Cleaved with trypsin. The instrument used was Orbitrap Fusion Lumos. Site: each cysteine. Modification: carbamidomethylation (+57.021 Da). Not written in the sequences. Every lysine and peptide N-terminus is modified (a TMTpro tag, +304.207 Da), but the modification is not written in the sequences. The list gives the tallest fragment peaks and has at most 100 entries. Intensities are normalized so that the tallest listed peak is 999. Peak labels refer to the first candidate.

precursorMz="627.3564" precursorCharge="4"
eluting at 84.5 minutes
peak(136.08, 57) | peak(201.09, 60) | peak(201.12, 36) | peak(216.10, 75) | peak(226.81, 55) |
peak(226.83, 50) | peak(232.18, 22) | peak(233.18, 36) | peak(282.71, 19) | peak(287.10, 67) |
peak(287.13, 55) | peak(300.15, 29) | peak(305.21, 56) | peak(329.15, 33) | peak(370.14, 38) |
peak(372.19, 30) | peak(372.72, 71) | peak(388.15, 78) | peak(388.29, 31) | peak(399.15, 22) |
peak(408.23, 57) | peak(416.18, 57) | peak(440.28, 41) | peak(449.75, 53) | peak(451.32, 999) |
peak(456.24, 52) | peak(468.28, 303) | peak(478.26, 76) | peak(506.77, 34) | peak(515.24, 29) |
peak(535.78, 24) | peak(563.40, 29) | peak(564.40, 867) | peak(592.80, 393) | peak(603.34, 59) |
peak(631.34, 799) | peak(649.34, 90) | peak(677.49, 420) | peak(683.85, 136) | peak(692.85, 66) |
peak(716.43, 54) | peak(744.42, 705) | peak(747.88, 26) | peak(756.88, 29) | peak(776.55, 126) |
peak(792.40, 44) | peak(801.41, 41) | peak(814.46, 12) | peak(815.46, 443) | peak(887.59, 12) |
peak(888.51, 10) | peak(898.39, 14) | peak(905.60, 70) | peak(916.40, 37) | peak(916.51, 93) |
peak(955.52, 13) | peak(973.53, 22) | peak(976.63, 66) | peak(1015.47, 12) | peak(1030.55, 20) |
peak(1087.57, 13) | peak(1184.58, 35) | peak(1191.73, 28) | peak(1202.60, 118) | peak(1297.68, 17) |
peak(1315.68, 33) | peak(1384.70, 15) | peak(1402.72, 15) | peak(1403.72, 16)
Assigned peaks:
- 451.32: y1
- 564.40: y2
- 282.71: y2++
- 677.49: y3
- 776.55: y4
- 905.60: y5
- 976.63: y6
- 1191.73: y8
- 468.28: b1
- 631.34: b2
- 744.42: b3
- 815.46: b4
- 916.51: b5
- 973.53: b6
- 1030.55: b7
- 1087.57: b8
- 1202.60: b9
- 1315.68: b10
- 1402.72: b11
- 887.59: y5-H2O
- 955.52: b6-H2O
- 1184.58: b9-H2O
- 1297.68: b10-H2O
- 1384.70: b11-H2O
- 440.28: a1
- 603.34: a2
- 716.43: a3
- 888.51: a5
- 201.09: internal AE
- 201.12: internal IS
- 216.10: internal SQ
- 287.10: internal GGGD
- 287.13: internal SQA
- 300.15: internal AEV
- 329.15: internal QAE
- 416.18: internal SQAE
- 136.08: imm(Y)
- 305.21: cleaved tag
- 1403.72: b11 M+1
Likeliest peptide: YYLATGGGDISQAEVLLK, probability 0.99
Mods: only the fixed ones
Calculated mass: 2505.3976 Da
Backbone bonds with an ion: 17 of 17
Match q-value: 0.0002
Neutral mass: 2505.396 Da